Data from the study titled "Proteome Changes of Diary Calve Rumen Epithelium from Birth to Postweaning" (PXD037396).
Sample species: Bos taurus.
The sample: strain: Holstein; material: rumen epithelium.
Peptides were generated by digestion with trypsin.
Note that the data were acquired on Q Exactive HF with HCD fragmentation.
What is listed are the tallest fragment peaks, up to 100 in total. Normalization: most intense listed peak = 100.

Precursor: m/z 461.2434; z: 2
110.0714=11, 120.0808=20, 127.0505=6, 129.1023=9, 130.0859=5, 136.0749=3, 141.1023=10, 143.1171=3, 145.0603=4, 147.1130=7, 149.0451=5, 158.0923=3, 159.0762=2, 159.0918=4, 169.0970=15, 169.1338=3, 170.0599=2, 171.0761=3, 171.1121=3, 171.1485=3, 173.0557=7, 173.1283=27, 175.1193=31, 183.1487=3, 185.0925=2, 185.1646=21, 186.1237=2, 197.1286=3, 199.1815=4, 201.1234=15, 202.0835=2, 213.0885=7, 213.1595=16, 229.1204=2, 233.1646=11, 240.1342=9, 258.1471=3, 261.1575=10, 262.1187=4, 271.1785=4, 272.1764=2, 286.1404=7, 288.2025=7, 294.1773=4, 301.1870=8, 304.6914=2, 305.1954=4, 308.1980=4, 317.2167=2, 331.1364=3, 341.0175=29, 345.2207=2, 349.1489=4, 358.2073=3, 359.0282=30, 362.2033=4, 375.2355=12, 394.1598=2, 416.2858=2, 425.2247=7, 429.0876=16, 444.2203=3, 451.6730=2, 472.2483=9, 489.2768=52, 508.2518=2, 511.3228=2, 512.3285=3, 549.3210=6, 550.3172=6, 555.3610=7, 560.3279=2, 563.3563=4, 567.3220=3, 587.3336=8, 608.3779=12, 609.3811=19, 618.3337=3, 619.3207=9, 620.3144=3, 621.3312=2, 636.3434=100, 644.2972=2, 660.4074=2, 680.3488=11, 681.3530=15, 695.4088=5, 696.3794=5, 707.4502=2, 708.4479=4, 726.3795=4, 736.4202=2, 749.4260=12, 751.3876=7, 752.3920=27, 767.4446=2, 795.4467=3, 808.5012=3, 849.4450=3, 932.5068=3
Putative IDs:
1. GDIFNSIR, very strong
Calculated mass: 920.4716 Da
Precursor mass error: +0.7 ppm
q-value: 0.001
Protein: Collagen alpha-1(VII) chain (COL7A1, A0AAA9TK71)
Residues: 1168-1175
Taxon: Bos taurus
Peaks accounted for: 175.12 y1, 288.20 y2, 375.24 y3, 489.28 y4, 636.34 y5, 749.43 y6, 173.06 b2, 286.14 b3, 158.09 y1-NH3, 271.18 y2-NH3, 358.21 y3-NH3, 472.25 y4-NH3, 618.33 y5-H2O, 619.32 y5-NH3, 145.06 a2, 258.15 a3, 349.15 internal-FNS, 120.08 imm. F